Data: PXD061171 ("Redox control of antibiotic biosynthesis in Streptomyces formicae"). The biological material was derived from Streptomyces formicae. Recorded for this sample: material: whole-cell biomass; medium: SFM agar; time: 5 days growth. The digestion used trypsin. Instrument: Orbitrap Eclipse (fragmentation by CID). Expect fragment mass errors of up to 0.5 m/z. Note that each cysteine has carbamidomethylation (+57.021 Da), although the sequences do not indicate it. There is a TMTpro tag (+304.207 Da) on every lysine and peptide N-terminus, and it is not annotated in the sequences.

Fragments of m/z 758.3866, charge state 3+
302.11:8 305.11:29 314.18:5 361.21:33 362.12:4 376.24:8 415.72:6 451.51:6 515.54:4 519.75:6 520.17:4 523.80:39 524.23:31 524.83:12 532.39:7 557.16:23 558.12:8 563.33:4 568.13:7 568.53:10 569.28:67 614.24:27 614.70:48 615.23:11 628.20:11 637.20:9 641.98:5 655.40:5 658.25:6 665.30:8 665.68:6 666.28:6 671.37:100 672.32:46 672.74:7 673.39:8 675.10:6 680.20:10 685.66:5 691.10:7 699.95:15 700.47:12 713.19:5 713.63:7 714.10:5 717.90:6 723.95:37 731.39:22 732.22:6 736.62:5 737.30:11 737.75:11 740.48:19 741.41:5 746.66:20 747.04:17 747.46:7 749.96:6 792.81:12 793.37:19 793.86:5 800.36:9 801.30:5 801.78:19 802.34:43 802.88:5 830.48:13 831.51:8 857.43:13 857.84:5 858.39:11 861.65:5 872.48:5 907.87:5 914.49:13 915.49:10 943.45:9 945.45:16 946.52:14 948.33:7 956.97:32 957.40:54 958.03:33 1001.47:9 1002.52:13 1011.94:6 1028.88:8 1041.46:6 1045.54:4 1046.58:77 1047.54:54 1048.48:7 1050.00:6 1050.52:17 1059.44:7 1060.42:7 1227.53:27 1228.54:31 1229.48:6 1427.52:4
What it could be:
1. AVGAQVDTPESGGEPNVWR: confident
Modifications: only the fixed ones
Precursor mass error: -1.3 ppm
Backbone bonds with an ion: 13 of 18
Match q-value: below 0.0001
Source protein: 3-phosphoshikimate 1-carboxyvinyltransferase (aroA, A0A291QFR3)
Protein positions: 223-241
Organism: Streptomyces formicae
Fragment matches: 361.21 [y2]; 362.12 [y2 isotope]; 376.24 [b1]; 523.80 [b8++]; 532.39 [b3]; 563.33 [b9-H2O++]; 614.70 [y11++]; 637.20 [b10++]; 665.30 [y12++]; 671.37 [y5]; 672.32 [y5 isotope]; 699.95 [b12-H2O++]; 731.39 [b5]; 732.22 [b5 isotope]; 737.30 [b13++]; 800.36 [y6]; 801.30 [y6 isotope]; 802.34 [b14++]; 830.48 [b6]; 831.51 [b6 isotope]; 857.43 [y7]; 914.49 [y8]; 915.49 [y8 isotope]; 945.45 [b7]; 957.40 [b17++]; 1001.47 [y9]; 1046.58 [b8]; 1047.54 [b8 isotope]; 1050.52 [b18++]; 1227.53 [y11]